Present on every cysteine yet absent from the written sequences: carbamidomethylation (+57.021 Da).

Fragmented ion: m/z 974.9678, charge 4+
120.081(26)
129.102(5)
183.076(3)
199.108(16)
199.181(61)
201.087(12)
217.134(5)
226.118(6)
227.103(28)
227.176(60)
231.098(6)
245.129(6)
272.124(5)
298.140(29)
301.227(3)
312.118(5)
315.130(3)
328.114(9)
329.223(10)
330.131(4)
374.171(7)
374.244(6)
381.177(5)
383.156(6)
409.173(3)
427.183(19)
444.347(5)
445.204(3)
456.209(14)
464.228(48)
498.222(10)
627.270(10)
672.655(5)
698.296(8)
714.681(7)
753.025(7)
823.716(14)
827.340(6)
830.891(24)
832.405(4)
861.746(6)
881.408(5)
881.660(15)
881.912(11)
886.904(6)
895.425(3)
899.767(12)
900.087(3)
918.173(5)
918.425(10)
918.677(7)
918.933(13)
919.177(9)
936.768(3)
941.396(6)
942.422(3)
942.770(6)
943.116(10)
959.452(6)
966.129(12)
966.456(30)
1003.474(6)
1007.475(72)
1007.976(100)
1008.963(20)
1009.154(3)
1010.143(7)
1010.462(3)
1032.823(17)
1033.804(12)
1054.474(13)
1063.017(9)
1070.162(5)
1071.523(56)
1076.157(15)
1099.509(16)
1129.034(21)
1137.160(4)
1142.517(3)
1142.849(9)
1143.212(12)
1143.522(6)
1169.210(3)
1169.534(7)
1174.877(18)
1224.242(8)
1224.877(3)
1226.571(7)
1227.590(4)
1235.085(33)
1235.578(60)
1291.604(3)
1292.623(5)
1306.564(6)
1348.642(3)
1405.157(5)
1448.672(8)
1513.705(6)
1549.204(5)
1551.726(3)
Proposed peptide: LLFPEAEAEAENLPDDKPQQPTRPQEQSTGDTMGR picked at isotope +1, 0.90
Modified residues: none
Formula: C164H259N47O61S
Theoretical neutral mass: 3894.8330 Da
Measured neutral mass: 3895.842 Da (M+1 peak)
Order not shown by the fragments: A6-E7, P14-D15, P18-Q20, P21-R23, P24-D31, T32-R35
Interpreted peaks:
imm. F: 120.081
int(EA-H2O): 183.076
int(PT): 199.108
a2: 199.181
int(EA): 201.087
int(FP-CO): 217.134
int(PQ): 226.118
int(PE): 227.103
b2: 227.176
int(FP): 245.129
int(AEA): 272.124
int(PEA): 298.140
int(EAE-H2O): 312.118
int(AEN): 315.130
int(PDD): 328.114
int(EAE): 330.131
int(FPE): 374.171
b3: 374.244
int(PEAE): 427.183
int(FPEA): 445.204
int(PDDK): 456.209
y4: 464.228
int(PEAEA): 498.222
y19^3+: 714.681
y20^3+: 753.025
y22^3+: 823.716
y15^2+: 830.891
y32^4+: 881.408
y32^4+ 13C: 881.660
y32^4+ 13C2: 881.912
y33^4+: 918.173
y33^4+ 13C: 918.425
y33^4+ 13C2: 918.677
y33^4+ 13C3: 918.933
y26^3+: 966.129
y26^3+ 13C: 966.456
y18^2+: 1007.475
y18^2+ 13C: 1007.976
y27^3+: 1009.154
y28^3+: 1032.823
y19-NH3^2+: 1063.017
b10: 1071.523
y30^3+: 1099.509
y20^2+: 1129.034
y31^3+: 1142.517
y31^3+ 13C: 1142.849
y32^3+: 1174.877
y22-NH3^2+: 1226.571
y22^2+: 1235.085
y22^2+ 13C: 1235.578
y23^2+: 1291.604
y12: 1306.564
y24^2+: 1348.642
y26^2+: 1448.672

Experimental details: The sample is from Homo sapiens. Proteolysis was carried out with trypsin. Fragmentation method: HCD.